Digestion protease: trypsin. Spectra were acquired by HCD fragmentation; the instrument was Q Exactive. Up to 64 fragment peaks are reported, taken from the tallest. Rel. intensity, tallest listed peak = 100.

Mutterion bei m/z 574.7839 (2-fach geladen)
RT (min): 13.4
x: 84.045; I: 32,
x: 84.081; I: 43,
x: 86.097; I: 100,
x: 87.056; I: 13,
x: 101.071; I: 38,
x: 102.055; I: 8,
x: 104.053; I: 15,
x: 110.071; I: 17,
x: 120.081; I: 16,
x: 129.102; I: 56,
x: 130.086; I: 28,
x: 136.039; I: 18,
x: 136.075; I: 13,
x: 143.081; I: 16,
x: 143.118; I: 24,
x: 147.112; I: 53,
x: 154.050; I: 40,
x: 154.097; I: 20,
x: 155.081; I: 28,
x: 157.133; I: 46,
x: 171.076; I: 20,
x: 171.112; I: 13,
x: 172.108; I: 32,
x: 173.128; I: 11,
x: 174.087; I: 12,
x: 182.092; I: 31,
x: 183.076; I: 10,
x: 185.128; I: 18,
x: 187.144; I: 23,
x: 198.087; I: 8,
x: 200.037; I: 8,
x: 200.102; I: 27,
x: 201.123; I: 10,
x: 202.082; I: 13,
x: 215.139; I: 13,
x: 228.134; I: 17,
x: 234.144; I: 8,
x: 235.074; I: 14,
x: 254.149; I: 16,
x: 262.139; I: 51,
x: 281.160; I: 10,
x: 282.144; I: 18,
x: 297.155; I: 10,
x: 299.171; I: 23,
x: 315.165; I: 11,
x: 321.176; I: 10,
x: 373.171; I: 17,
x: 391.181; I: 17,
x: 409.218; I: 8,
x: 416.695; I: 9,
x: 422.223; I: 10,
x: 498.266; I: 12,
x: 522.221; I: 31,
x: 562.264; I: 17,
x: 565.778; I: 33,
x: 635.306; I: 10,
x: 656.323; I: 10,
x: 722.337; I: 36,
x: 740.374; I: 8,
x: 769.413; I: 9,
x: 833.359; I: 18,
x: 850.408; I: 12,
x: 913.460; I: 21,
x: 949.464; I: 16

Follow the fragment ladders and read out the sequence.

Charge 2+ and m/z 574.7839 put the neutral mass of the precursor at 1147.553 Da.

Stepping through the y ions from the C-terminus, beginning from water plus a proton (19.018):
y1 147.112: +128.094 = K
y2 262.139: +115.027 = D
y3 391.181: +129.042 = E
y4 522.221: +131.040 = M
y5 635.306: +113.085 = L/I
y6 722.337: +87.031 = S
y8 949.464: +227.127 = a gap, perhaps A + R, or L/I + N, or Q + V
End of the y ladder to MH+: 199.10 = a gap, perhaps A + Q

b series, read from the N-terminus, beginning at a proton (1.007):
b2 200.102: +199.095 = a gap, perhaps A + Q
b3 299.171: +99.069 = V

Across the two ladders, b 299.171 to the complement of y 722.337: 128.06 = Q

Result: (199.095 Da)VQSLMEDK, incomplete where a mass is shown. Leu and Ile weigh the same, so both are written L.

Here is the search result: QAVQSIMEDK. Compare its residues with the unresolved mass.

199.095 Da is QA, whose residues add up to 199.096.
The peptide's calculated mass is 1147.554 Da.

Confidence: very strong, 99%
Explained peaks: 84.045 = imm. E-H2O, 84.081 = imm. K-NH3, 86.097 = imm. L/I, 101.071 = a1, 102.055 = imm. E, 104.053 = imm. M, 129.102 = y1-H2O, 130.086 = y1-NH3, 143.118 = int(AV-CO), 147.112 = y1, 171.112 = int(AV), 172.108 = a2, 173.128 = int(SI-CO), 182.092 = b2-H2O, 183.076 = b2-NH3, 200.102 = b2, 201.123 = int(SI), 228.134 = int(VQ), 262.139 = y2, 281.160 = b3-H2O, 282.144 = b3-NH3, 297.155 = int(VQS-H2O), 299.171 = b3, 315.165 = int(VQS), 373.171 = y3-H2O, 391.181 = y3, 409.218 = b4-H2O, 416.695 = y7-H2O(2+), 522.221 = y4, 565.778 = p-H2O(2+), 635.306 = y5, 722.337 = y6, 740.374 = b7-H2O, 949.464 = y8